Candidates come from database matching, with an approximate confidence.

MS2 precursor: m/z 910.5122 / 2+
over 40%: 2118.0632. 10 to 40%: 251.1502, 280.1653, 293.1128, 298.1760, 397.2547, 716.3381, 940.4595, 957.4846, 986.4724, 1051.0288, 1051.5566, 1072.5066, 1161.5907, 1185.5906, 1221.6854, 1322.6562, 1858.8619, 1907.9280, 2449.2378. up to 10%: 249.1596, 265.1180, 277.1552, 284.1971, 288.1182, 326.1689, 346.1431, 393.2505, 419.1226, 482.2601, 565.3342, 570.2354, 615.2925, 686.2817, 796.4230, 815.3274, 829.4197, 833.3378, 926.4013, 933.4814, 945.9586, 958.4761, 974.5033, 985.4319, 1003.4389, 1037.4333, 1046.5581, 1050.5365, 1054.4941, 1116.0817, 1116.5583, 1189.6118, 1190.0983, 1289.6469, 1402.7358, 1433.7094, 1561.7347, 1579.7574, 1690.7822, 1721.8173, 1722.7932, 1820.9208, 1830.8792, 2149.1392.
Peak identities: [(565.3342, "y5"), (1221.6854, "y13"), (288.1182, "b3"), (482.2601, "b5-H2O")]
Best hit: TEGVLVGISSGAAIYAALK (60%)

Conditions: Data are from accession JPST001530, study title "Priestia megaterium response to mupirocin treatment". This one is from Priestia megaterium NBRC 15308 = ATCC 14581. Conditions of this sample: strain: NBRC 15308 (ATCC 14581). Proteolytic enzyme: trypsin. The spectra were recorded on Q Exactive.